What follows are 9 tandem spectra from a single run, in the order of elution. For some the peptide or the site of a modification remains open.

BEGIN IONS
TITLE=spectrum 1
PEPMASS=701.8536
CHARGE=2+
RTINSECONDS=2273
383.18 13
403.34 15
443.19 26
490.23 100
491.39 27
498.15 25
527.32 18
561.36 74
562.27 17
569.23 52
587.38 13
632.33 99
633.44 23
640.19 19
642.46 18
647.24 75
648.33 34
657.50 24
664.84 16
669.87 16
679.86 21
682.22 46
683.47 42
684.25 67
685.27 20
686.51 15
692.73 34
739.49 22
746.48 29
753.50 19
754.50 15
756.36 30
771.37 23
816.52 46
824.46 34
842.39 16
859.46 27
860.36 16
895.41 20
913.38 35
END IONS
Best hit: E(+14.02)EQDALAAASQQK (confidence 20%) or EE(+14.02)QDALAAASQQK (confidence 20%)
Matched peaks, taking the likeliest candidate:
mz,ion
403.34,y3
490.23,y4
561.36,y5
632.33,y6
816.52,y8
587.38,b5
771.37,b7
842.39,b8
913.38,b9
383.18,b3-H2O
498.15,b4-H2O
569.23,b5-H2O
895.41,b9-H2O
692.73,precursor-H2O 2+
491.39,y4 isotope
562.27,y5 isotope
633.44,y6 isotope

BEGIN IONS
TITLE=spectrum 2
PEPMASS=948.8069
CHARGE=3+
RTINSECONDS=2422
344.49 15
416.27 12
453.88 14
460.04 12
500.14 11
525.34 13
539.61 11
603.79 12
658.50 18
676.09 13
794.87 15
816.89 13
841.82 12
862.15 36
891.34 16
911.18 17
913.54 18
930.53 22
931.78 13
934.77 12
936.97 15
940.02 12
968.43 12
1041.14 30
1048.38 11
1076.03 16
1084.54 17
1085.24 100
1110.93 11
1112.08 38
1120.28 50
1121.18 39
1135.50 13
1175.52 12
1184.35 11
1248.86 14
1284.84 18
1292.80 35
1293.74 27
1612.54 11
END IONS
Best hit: IFSEQASWNTDADIESGNKGHRPGVK selected as M+1 (confidence 60%) or IFSEQASWN(+0.98)TDADIESGNKGHRPGVK (confidence 15%) or IFSEQASWNTDADIESGN(+0.98)KGHRPGVK (confidence 10%)
Matched peaks, taking the likeliest candidate:
mz,ion
525.34,y10 2+
891.34,y17 2+
1041.14,y19 2+
1084.54,y20 2+
1120.28,y21 2+
1184.35,y22 2+
1248.86,y23 2+
862.15,y24 3+
911.18,y25 3+
1135.50,b21-H2O 2+
676.09,b6 or b12 2+

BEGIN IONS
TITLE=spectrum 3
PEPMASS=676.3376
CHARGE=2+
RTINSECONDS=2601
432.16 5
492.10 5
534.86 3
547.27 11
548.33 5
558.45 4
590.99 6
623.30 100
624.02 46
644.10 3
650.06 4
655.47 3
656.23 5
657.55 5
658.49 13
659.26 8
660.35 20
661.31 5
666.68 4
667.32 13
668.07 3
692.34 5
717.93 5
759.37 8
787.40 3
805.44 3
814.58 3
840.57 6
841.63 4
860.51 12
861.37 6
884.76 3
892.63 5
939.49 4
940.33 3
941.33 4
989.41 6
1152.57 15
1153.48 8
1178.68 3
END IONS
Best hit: AQYETVLDQER (confidence 99%)
Matched peaks:
mz,ion
432.16,y3
547.27,y4
660.35,y5
759.37,y6
860.51,y7
989.41,y8
1152.57,y9
492.10,b4
692.34,b6
805.44,b7
787.40,b7-H2O
667.32,precursor-H2O 2+
548.33,y4 isotope
661.31,y5 isotope
861.37,y7 isotope
1153.48,y9 isotope

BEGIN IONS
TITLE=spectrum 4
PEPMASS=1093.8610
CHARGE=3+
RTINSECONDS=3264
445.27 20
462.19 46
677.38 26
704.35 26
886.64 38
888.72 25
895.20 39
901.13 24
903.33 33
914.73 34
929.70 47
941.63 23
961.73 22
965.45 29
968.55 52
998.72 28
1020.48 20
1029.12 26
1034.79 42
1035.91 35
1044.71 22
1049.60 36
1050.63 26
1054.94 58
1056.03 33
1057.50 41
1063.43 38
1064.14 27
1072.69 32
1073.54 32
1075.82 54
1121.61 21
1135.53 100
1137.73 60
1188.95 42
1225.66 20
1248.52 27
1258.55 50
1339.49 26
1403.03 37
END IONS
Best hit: SLGGC(+57.02)QYHVSHPGGLSYETLPVNAYEAESR selected as M+1 (confidence 60%)
Matched peaks:
mz,ion
462.19,y4
1135.53,y10
1248.52,y11
1188.95,y22 2+
1403.03,y25 2+
903.33,b8
901.13,b17 2+
965.45,b18 2+
1072.69,b20 2+
445.27,y4-NH3
1020.48,y9-H2O

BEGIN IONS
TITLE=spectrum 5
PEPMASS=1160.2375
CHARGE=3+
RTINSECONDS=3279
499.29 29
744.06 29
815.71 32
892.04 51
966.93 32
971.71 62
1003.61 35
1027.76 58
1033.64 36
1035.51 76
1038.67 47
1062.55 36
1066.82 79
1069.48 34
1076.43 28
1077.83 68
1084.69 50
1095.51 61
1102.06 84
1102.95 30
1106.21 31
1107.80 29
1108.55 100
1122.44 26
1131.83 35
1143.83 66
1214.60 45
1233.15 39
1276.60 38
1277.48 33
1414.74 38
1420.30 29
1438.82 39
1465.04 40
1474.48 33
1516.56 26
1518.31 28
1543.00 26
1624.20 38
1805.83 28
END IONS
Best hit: ITQEVRDYAAEHGLSEESQAVEAGFKEQAER selected as M+1 (confidence 35%) or ITQEVRDYAAEHGLSEESQ(+0.98)AVEAGFKEQAER (confidence 25%)
Matched peaks, taking the likeliest candidate:
mz,ion
1035.51,y9
1122.44,y30 3+
1076.43,b9
1276.60,b11
1107.80,b20 2+
1414.74,b26-H2O 2+
1277.48,b11 isotope

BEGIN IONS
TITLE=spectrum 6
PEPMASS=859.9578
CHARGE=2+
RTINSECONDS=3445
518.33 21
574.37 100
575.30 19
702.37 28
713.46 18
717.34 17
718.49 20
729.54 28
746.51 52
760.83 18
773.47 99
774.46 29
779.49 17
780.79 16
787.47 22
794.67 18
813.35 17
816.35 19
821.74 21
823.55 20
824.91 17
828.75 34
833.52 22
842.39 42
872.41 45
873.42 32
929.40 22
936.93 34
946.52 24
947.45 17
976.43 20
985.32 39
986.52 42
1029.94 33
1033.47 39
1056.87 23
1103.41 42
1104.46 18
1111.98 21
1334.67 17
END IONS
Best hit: AQSVANYLVAQGVN(+0.98)GAR (confidence 95%)
Matched peaks:
mz,ion
574.37,y6
702.37,y7
773.47,y8
872.41,y9
985.32,y10
946.52,b9
717.34,b7-NH3
929.40,b9-NH3
575.30,y6 isotope
774.46,y8 isotope
873.42,y9 isotope
947.45,b9 isotope

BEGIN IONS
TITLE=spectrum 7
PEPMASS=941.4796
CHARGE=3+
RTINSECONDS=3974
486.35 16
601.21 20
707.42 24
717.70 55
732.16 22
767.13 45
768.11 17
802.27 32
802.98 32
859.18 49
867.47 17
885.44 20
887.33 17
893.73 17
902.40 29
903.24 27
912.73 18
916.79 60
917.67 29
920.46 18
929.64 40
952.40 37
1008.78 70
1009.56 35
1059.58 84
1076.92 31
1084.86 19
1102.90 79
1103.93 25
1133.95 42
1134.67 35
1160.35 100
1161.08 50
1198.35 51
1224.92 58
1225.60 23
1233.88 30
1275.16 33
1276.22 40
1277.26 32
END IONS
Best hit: SGETEDSTIADLAVGTAAGQIKTGSLC(+57.02)R(+14.02) (confidence 50%) or SGETEDSTIADLAVGTAAGQIK(+14.02)TGSLC(+57.02)R (confidence 35%)
Matched peaks, taking the likeliest candidate:
mz,ion
707.42,y6
717.70,y14 2+
767.13,y15 2+
802.27,y16 2+
859.18,y17 2+
916.79,y18 2+
952.40,y19 2+
1008.78,y20 2+
1102.90,y22 2+
1160.35,y23 2+
1224.92,y24 2+
1275.16,y25 2+
893.73,y26 3+
912.73,y27 3+
920.46,b9
601.21,b6-H2O
902.40,b9-H2O

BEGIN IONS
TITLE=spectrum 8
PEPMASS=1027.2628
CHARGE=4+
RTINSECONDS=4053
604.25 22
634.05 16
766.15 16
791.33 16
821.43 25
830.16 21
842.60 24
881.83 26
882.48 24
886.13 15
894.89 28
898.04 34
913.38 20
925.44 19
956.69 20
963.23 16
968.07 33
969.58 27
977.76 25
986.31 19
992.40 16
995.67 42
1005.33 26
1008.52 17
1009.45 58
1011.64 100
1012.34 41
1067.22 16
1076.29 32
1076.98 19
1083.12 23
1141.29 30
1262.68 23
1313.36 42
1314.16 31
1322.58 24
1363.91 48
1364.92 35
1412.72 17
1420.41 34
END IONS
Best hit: VLHSFQEGPGTLITTDEEESM(+15.99)EQPIISGIAFNRDEAK selected as M+1 (confidence 90%)
Matched peaks:
mz,ion
604.25,y11 2+
766.15,y14 2+
830.16,y15 2+
968.07,y17 2+
1011.64,y18 2+
1076.29,y19 2+
1262.68,y22 2+
1313.36,y23 2+
1363.91,y24 2+
1420.41,y25 2+
995.67,b9
634.05,b12 2+
791.33,b15 2+
913.38,b17 2+
1067.22,y19-H2O 2+
1076.98,b20-H2O 2+

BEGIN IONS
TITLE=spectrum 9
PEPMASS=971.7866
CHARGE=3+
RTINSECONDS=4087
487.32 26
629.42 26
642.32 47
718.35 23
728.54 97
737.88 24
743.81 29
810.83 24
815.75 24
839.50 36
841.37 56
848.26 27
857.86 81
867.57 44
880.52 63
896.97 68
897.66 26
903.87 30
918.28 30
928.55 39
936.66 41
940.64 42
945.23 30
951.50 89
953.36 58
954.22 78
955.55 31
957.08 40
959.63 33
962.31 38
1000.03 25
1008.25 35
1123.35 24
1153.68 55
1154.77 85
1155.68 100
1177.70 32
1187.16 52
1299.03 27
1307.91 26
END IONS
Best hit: QKVWC(+57.02)FM(+15.99)GDGEC(+57.02)DEPESLGAIALAGR selected as M+1 (confidence 55%)
Matched peaks:
mz,ion
487.32,y5
728.54,y8
841.37,y9
1154.77,y12
642.32,y13 2+
815.75,b13 2+
928.55,y10 or b15 2+

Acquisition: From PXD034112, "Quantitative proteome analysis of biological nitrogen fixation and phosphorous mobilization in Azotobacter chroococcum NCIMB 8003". Sample details: organism: Azotobacter chroococcum; strain: NCIMB 8003; material: cells. Digestion enzyme: trypsin. Measured on Orbitrap Fusion (CID). Expect fragment mass errors of up to 0.5 m/z.